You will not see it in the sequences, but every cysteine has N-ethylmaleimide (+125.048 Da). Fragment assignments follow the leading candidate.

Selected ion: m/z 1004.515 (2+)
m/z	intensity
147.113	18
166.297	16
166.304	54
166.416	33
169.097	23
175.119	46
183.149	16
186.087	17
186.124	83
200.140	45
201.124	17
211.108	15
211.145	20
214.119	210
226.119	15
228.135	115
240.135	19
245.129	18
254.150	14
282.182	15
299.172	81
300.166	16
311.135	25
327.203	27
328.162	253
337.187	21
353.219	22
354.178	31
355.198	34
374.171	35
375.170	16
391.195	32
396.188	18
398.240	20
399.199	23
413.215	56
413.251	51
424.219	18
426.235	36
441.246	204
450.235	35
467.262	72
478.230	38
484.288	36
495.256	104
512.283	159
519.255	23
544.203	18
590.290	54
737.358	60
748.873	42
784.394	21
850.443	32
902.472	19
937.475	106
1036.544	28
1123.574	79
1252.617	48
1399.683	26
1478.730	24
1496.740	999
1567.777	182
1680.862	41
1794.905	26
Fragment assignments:
y1 175.119
y3 391.195
y4 519.255
y5 590.290
y6 737.358
y7 850.443
y8 937.475
y9 1036.544
y10 1123.574
y11 1252.617
y12 1399.683
y13 1496.740
y13^2+ 748.873
y14 1567.777
y14^2+ 784.394
y15 1680.862
y16 1794.905
b2 214.119
b3 328.162
b4 441.246
b5 512.283
y3-NH3 374.171
y13-H2O 1478.730
b3-NH3 311.135
b4-NH3 424.219
b5-NH3 495.256
a2 186.124
a3 300.166
a4 413.251
a5 484.288
internal-AP 169.097
internal-NL-CO 200.140
internal-SL 201.124
internal-NL 228.135
internal-PF 245.129
internal-LAP 282.182
internal-NLA 299.172
internal-VNL 327.203
internal-VNLA 398.240
Potential peptides: {"NVNLAPFESVSLFAQSER": "99%"}
Calculated monoisotopic mass: 2007.0062 Da
Explained intensity: 84%
Backbone bonds with an ion: 15 of 17
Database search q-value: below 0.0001
Protein: Ubiquitin carboxyl-terminal hydrolase 32 (Usp32, M9PD06)
Location: 57-74
Protein's organism: Drosophila melanogaster
Precursor neutral mass: 2007.015 Da

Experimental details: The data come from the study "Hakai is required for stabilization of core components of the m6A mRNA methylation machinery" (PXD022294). The analysed material came from Drosophila melanogaster. Sample conditions: strain: S2R+; material: cells; genotype: control knockdown (lacZ dsRNA). Proteins were proteolysed with trypsin. Mass spectrometer Q Exactive Plus, fragmentation HCD.